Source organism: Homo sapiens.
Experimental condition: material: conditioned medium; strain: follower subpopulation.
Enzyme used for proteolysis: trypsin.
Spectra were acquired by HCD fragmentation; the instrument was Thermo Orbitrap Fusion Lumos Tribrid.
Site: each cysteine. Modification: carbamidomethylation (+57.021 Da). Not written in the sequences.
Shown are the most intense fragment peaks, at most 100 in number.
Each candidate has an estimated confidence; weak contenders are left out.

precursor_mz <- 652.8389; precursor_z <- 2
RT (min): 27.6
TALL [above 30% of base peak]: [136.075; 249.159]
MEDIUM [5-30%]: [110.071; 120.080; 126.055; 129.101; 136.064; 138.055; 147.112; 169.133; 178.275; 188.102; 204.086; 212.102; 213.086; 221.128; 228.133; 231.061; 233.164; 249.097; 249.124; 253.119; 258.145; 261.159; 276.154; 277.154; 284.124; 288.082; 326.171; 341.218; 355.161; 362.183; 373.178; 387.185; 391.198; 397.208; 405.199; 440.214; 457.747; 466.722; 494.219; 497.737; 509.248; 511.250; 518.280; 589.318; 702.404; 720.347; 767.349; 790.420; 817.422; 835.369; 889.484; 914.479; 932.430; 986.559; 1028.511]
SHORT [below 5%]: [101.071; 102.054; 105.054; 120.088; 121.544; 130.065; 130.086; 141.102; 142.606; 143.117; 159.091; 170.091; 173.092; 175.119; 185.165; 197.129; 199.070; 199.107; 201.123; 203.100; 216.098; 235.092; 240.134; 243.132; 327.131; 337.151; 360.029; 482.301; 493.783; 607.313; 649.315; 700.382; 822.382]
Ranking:
  YINPDLALEEK - confident
Mods: none | Calculated mass: 1303.6660 Da | Share of listed intensity explained: 45% | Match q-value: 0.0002 | Source protein: Stress-induced-phosphoprotein 1 (STIP1, P31948) | Location: 354-364 | Measured neutral mass: 1303.663 Da | Specificity: one end was not made by the enzyme | Stretches of unproven order: Y1-I2
Annotation:
147.112 y1
276.154 y2
405.199 y3
518.280 y4
589.318 y5
702.404 y6
817.422 y7
914.479 y8
457.747 y8^2+
1028.511 y9
277.154 b2
391.198 b3
129.101 y1-H2O
130.086 y1-NH3
258.145 y2-H2O
387.185 y3-H2O
249.159 a2
326.171 int PDL
327.131 int NPD
397.208 int PDLA
440.214 int INPD
102.054 immonium E
136.075 immonium Y